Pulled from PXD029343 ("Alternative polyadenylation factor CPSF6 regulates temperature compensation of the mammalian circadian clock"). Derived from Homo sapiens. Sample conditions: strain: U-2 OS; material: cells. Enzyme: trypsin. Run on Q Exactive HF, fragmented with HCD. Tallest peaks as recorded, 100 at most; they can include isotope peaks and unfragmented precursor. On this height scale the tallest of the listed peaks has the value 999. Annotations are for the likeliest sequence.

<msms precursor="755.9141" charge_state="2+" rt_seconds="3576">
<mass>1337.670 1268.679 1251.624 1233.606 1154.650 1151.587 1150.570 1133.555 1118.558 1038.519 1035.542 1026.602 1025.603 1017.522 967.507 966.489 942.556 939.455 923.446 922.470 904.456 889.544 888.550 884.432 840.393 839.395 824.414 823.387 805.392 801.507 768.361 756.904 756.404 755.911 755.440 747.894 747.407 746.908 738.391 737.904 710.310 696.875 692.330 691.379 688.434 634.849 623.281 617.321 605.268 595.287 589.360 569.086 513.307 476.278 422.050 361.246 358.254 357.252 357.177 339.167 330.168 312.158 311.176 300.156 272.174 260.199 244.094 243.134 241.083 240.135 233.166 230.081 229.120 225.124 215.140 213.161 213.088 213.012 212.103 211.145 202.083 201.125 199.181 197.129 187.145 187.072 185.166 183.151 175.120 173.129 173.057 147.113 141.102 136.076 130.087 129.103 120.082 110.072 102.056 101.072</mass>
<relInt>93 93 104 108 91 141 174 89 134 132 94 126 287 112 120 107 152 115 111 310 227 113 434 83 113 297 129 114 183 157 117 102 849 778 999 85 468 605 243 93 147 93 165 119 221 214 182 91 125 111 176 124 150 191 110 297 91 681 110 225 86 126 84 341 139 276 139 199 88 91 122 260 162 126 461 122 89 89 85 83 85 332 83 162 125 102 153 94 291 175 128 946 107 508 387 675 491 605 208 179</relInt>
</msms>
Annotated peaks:
ion	m/z
y1	147.113
y2	260.199
y3	361.246
y4	476.278
y5	589.360
y6	688.434
y7	801.507
y8	888.550
y9	1025.603
y9++	513.307
y10	1154.650
y11	1268.679
y11++	634.849
y12++	691.379
b2	243.134
b3	357.177
b5	623.281
b6	710.310
b7	823.387
b8	922.470
b9	1035.542
b10	1150.570
b11	1251.624
y1-H2O	129.103
y1-NH3	130.087
b2-H2O	225.124
b3-H2O	339.167
b5-H2O	605.268
b7-H2O	805.392
b8-H2O	904.456
b9-H2O	1017.522
b10-NH3	1133.555
b11-H2O	1233.606
b11-H2O++	617.321
a1	102.056
a2	215.140
a5	595.287
prec-H2O++	746.908
prec++	755.911
internal SL-CO	173.129
internal LV-CO	185.166
internal SL	201.125
internal LV	213.161
internal ID	229.120
internal NE	244.094
internal IDT-H2O	312.158
internal IDT	330.168
H immonium	110.072
prec-H2O++ 13C	747.407
y9 13C	1026.602
Assignment: ELNEHSLVIDTLK, very strong, 99%
PTMs: none
Elemental formula: C66H111N17O23
Monoisotopic mass: 1509.8039 Da
Protein: Prefoldin subunit 2 (PFDN2, Q9UHV9)
Residues: 50-62
Neutral mass: 1509.814 Da